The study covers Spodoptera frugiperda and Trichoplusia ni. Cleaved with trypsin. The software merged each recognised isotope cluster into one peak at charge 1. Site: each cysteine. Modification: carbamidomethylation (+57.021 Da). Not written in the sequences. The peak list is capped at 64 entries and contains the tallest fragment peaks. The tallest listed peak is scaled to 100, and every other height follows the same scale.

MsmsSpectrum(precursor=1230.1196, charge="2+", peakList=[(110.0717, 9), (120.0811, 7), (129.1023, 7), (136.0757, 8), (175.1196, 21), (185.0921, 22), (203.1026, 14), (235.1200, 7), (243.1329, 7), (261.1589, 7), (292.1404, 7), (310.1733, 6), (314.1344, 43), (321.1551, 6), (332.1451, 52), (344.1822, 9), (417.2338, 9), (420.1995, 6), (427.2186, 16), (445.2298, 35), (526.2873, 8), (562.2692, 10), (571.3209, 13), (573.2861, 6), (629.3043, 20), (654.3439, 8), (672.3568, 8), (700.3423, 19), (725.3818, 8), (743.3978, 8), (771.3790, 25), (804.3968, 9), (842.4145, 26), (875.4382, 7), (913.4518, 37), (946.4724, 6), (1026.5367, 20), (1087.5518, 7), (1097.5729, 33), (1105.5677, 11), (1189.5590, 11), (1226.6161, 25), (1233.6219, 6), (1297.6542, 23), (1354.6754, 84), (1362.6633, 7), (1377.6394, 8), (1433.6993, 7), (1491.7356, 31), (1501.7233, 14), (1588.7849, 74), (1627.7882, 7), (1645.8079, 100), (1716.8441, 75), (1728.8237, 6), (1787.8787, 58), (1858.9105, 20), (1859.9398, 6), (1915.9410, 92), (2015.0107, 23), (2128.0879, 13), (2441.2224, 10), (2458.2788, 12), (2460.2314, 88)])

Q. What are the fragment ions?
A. y1 at 175.12; y5 at 629.30; y6 at 700.34; y7 at 771.38; y8 at 842.41; y9 at 913.45; y10 at 1026.54; y11 at 1097.57; y12 at 1226.62; y13 at 1297.65; y14 at 1354.68; y15 at 1491.74; y16 at 1588.78; y17 at 1645.81; y18 at 1716.84; y19 at 1787.88; y20 at 1858.91; y21 at 1915.94; y22 at 2015.01; y23 at 2128.09; b2 at 203.10; b3 at 332.15; b4 at 445.23; b7 at 672.36; b8 at 743.40; b12 at 1105.57; b14 at 1233.62; b15 at 1362.66; b16 at 1433.70; y2-NH3 at 321.16; y17-H2O at 1627.79; b2-H2O at 185.09; b3-H2O at 314.13; b4-H2O at 427.22; b5-H2O at 526.29; b7-H2O at 654.34; b8-H2O at 725.38; b12-H2O at 1087.55; a4 at 417.23; int. PH at 235.12; int. EL at 243.13; int. GPH at 292.14; int. TEL at 344.18; imm H at 110.07; imm F at 120.08; imm Y at 136.08

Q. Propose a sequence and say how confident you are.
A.
1. TTELVGAAAGPHGAEALAAAAGSFYR (0.99)

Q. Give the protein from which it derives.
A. Fatty acid synthase (SFRICE_016610, A0A2H1WN88, Spodoptera frugiperda), residues 2354 to 2379 (not unique: other genes encoding it, 1).

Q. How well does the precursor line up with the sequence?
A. Theory gives m/z 1230.1193; the error is then +0.2 ppm.

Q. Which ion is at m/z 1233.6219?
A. m/z 1233.6219: b14, the first 14 residues (TTELVGAAAGPHGA), charge 1+.